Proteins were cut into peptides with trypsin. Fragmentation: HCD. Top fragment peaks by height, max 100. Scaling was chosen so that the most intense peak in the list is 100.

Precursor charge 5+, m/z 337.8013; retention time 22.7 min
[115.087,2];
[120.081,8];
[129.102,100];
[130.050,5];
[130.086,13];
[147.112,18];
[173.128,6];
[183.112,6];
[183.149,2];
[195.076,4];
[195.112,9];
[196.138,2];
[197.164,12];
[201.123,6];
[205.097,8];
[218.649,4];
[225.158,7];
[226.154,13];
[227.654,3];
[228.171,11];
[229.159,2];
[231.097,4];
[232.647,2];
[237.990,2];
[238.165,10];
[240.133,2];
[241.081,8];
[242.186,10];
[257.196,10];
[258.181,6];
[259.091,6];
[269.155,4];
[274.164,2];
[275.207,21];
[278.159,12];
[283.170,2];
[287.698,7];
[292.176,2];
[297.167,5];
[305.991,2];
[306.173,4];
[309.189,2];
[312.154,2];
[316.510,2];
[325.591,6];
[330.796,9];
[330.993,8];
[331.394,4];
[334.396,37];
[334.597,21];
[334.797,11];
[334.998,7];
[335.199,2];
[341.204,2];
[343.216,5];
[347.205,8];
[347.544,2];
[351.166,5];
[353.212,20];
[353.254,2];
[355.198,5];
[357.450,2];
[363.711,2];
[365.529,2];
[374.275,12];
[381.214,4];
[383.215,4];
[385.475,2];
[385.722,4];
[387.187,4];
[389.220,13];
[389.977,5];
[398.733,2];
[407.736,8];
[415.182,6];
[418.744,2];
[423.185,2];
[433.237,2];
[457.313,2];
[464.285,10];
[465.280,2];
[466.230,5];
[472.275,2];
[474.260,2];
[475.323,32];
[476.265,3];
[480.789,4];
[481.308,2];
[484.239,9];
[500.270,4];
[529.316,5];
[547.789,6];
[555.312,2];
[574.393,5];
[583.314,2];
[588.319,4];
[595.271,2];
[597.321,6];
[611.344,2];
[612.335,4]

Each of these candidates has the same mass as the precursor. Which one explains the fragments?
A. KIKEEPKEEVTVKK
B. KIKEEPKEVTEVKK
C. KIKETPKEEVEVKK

The answer is A. A count of matched b and y ions gives 11 for A, 8 for B and 4 for C.

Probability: 99%
Assigned peaks:
* 129.102 = y1-H2O+
* 334.396 = precursor-NH3^5
* 475.323 = y4+
* 334.597 = precursor-NH3^5 13C
* 275.207 = y2+
* 353.212 = y9+++
* 147.112 = y1+
* 130.086 = y1-NH3+
* 374.275 = y3+
* 334.797 = precursor-NH3^5 13C2
* 257.196 = y2-H2O+
* 238.165 = y4++
* 242.186 = b2+
* 484.239 = int KEEP
* 407.736 = y7-H2O++
* 225.158 = b2-NH3+
* 287.698 = y5++
* 334.998 = precursor-NH3^5 13C3
* 258.181 = y2-NH3+
* 547.789 = b9-NH3++
* 597.321 = b10-NH3++
* 343.216 = y6-H2O++
* 529.316 = y9++
* 574.393 = y5+
* 355.198 = int EPK
* 387.187 = int KEE
* 500.270 = int IKEE
* 480.789 = y8++
* 306.173 = b5-NH3++
* 611.344 = b5-NH3+
* 418.744 = b7-NH3++
* 472.275 = y8-NH3++
* 457.313 = y4-H2O+
* 229.159 = y4-H2O++
* 481.308 = b4-H2O+
* 353.254 = b3-NH3+